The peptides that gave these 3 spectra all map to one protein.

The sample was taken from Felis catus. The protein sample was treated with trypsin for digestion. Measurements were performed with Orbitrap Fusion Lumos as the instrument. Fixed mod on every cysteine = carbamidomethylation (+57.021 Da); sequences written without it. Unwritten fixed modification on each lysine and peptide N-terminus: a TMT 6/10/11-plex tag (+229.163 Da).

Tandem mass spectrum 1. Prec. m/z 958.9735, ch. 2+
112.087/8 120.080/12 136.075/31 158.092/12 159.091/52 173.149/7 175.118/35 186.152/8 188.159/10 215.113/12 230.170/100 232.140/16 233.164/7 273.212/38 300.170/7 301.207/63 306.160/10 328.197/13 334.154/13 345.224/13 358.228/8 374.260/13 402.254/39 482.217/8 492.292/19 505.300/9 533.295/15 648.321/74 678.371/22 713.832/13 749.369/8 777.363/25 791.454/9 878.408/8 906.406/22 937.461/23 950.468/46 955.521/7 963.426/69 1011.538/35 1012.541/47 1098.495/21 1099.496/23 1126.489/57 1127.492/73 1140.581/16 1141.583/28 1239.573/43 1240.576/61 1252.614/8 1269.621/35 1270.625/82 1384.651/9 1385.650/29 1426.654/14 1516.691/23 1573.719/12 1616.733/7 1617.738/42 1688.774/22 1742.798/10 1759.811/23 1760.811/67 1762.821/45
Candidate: ATMDEEGYIWFLGR 99%
Ion assignments: R-NH3 immonium 112.087 | F immonium 120.080 | Y immonium 136.075 | y1-NH3 158.092 | W immonium 159.091 | y1 175.118 | y2-NH3 215.113 | intact tag 230.170 | y2 232.140 | a1 273.212 | int(IW) 300.170 | b1 301.207 | int(WF-CO) 306.160 | y3-NH3 328.197 | int(WF) 334.154 | y3 345.224 | a2 374.260 | b2 402.254 | y4 492.292 | a3 505.300 | b3 533.295 | b4 648.321 | y5 678.371 | a5 749.369 | b5 777.363 | y6 791.454 | a6 878.408 | b6 906.406 | b7 963.426 | y8 1011.538 | a8 1098.495 | a8 isotope 1099.496 | b8 1126.489 | b8 isotope 1127.492 | y9 1140.581 | b9 1239.573 | b9 isotope 1240.576 | y10 1269.621 | y11 1384.651 | y13 1616.733

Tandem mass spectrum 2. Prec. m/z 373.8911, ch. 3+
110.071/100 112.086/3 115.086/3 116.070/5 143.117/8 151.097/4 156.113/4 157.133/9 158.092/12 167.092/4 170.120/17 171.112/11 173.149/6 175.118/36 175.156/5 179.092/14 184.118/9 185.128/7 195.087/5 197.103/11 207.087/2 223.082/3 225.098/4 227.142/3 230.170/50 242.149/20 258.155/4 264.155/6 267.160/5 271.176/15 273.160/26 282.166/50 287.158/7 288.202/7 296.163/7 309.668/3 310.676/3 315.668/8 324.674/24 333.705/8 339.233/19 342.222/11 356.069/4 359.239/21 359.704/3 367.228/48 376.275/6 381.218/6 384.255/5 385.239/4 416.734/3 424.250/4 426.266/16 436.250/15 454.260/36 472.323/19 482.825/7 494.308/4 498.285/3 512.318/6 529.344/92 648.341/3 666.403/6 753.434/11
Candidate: HSHGLALR 99%
Ion assignments: H immonium 110.071 | R-NH3 immonium 112.086 | int(GL-CO) 143.117 | int(LA-CO) 157.133 | y1-NH3 158.092 | int(HG-CO) 167.092 | int(GL) 171.112 | y1 175.118 | b1++ 184.118 | int(LA) 185.128 | int(HG) 195.087 | int(SH-CO) 197.103 | int(SH-H2O) 207.087 | int(SH) 225.098 | intact tag 230.170 | int(GLA) 242.149 | y2-NH3 271.176 | b3-H2O++ 287.158 | y2 288.202 | b3++ 296.163 | b4-H2O++ 315.668 | b4++ 324.674 | y6++ 333.705 | a1 339.233 | y3 359.239 | b1 367.228 | b5++ 381.218 | b6++ 416.734 | a2 426.266 | b2-H2O 436.250 | b2 454.260 | y4 472.323 | y5-NH3 512.318 | y5 529.344 | b4 648.341 | y6 666.403 | y7 753.434

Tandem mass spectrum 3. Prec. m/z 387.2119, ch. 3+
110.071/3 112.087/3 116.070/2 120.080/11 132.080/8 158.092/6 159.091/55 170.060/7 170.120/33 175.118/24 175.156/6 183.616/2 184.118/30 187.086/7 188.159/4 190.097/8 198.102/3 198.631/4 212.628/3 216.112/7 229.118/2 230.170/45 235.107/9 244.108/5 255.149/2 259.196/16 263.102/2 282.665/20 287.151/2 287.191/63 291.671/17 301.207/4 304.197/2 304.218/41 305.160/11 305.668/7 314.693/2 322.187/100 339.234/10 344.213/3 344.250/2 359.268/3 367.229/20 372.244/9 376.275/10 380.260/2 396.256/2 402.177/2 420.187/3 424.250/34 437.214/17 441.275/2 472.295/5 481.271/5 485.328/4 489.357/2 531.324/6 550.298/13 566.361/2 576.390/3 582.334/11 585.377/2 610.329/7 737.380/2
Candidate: HGWLDFR 95%
Ion assignments: H immonium 110.071 | R-NH3 immonium 112.087 | F immonium 120.080 | y1-NH3 158.092 | W immonium 159.091 | y1 175.118 | b1++ 184.118 | b2++ 212.628 | int(GW-CO) 216.112 | int(LD) 229.118 | intact tag 230.170 | int(DF-CO) 235.107 | int(GW) 244.108 | int(DF) 263.102 | y2-NH3 305.160 | b3++ 305.668 | y2 322.187 | a1 339.234 | b1 367.229 | a2 396.256 | y3-NH3 420.187 | b2 424.250 | y3 437.214 | y4 550.298 | a3 582.334 | b3 610.329

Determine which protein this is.
medium-chain acyl-CoA ligase (ACSM1, A0ABI7Z394).

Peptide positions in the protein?
HGWLDFR (194-200), HSHGLALR (238-245), ATMDEEGYIWFLGR (454-467).

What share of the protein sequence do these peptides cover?
The covered part amounts to 29 of 577 residues (5%).